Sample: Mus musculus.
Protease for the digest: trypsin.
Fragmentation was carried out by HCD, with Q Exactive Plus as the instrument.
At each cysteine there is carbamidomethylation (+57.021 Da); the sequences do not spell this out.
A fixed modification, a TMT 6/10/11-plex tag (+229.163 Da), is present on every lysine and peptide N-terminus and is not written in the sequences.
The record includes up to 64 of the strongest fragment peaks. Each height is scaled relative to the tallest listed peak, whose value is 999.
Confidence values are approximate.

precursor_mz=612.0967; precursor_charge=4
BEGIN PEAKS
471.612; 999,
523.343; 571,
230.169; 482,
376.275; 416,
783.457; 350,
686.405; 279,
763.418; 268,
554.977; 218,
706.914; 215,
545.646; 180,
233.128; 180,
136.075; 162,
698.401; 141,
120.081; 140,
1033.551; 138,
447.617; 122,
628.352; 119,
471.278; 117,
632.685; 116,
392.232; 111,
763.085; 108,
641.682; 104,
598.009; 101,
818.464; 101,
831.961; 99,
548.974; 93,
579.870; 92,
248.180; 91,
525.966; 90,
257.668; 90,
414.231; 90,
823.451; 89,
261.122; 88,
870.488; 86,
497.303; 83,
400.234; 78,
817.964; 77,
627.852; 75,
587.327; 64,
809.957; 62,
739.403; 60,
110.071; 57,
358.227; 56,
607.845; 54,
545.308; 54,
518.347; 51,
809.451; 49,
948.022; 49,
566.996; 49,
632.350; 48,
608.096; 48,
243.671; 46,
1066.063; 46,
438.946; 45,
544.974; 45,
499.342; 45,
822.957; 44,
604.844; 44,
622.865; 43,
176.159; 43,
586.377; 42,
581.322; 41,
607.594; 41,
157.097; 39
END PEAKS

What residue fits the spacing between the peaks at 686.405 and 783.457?
The two peaks differ by 97.052; this matches proline (P), residue mass 97.053.

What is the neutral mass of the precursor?
The calculation (m/z − 1.00728) × 4 returns 2444.358 Da.

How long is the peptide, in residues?
Length: 14 residues.

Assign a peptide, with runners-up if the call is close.
QRPSEIKDYSPYFK, probability 99%

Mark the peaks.
- 376.275: y1
- 523.343: y2
- 686.405: y3
- 783.457: y4
- 392.232: y4^2
- 870.488: y5
- 1033.551: y6
- 809.957: y9^2
- 358.227: b1
- 257.668: b2^2
- 414.231: b5^2
- 706.914: b8^2
- 471.612: b8^3
- 525.966: b9^3
- 831.961: b10^2
- 554.977: b10^3
- 587.327: b11^3
- 641.682: b12^3
- 497.303: b2-NH3
- 809.451: b5-H2O
- 822.957: b10-H2O^2
- 823.451: b10-NH3^2
- 607.594: p-H2O^4
- 607.845: p-NH3^4
- 233.128: int(PY-CO)
- 261.122: int(PY)
- 586.377: int(IKD)
- 120.081: imm. F
- 136.075: imm. Y
- 230.169: tag ion
- 608.096: p-NH3^4 isotope

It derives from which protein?
Keratin, type I cytoskeletal 16 (KRT16, P08779, Homo sapiens), residues 156 to 169.

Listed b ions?
b1, b2, b5, b8, b9, b10, b11 and b12.

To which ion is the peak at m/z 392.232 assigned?
It is y4^2 at m/z 392.232: the last 4 residues (PYFK), charge 2+.